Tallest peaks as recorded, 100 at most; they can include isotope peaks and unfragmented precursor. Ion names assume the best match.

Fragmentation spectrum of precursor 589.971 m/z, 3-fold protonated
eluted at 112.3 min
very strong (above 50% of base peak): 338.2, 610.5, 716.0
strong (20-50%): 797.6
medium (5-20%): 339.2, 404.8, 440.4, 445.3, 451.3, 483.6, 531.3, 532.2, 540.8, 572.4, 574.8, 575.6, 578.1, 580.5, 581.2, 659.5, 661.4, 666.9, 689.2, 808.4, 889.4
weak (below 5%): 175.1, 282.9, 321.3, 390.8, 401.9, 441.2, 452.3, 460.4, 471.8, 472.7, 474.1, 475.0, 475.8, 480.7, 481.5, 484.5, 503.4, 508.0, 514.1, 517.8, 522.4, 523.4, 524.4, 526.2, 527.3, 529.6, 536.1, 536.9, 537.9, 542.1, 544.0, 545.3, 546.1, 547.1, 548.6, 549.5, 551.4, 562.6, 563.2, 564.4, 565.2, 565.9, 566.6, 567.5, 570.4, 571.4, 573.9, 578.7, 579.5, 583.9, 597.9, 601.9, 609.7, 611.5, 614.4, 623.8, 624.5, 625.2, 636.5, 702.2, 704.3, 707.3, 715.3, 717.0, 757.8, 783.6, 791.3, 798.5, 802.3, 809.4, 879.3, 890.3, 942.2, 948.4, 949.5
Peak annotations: y1 (175.1) | y2 (338.2) | b4(2+) (404.8) | b5(2+) (440.4) | y7(2+) (445.3) | y3 (451.3) | y3 13C (452.3) | y8(2+) (480.7) | y4 (522.4) | y4 13C (523.4) | b7-H2O(2+) (531.3) | b7(2+) (540.8) | b8-H3PO4(2+) (574.8) | b9-H3PO4(2+) (610.5) | b9(2+) (659.5) | b3 (661.4) | y5 (689.2) | b10(2+) (716.0) | b11(2+) (797.6) | y6 (802.3) | b4 (808.4) | b4 13C (809.4) | y7 (889.4) | y7 13C (890.3)
Rank 1: (tmtpro)-LENFASLS(ph)ALYR
Conf.: favoured, 80%
Other contenders: (tmtpro)-LENFAS(ph)LSALYR, outside chance, 20%
Protein match: Acyl-coenzyme A diphosphatase NUDT19 (Nudt19, P11930) | Organism: Mus musculus

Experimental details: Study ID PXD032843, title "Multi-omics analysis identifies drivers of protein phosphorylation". Derived from Mus musculus. Conditions of this sample: strain: Collaborative Cross strains (mixed in multiplex); material: kidney; treatment: fasted 6 hours; extract: Fe-NTA phosphopeptide enrichment; multiplexed samples: male and female mice of 58 Collaborative Cross strains plus pooled reference. The proteins underwent trypsin digestion. Precursor fragmentation: CID. MS2 resolution: low (0.5 m/z tolerance).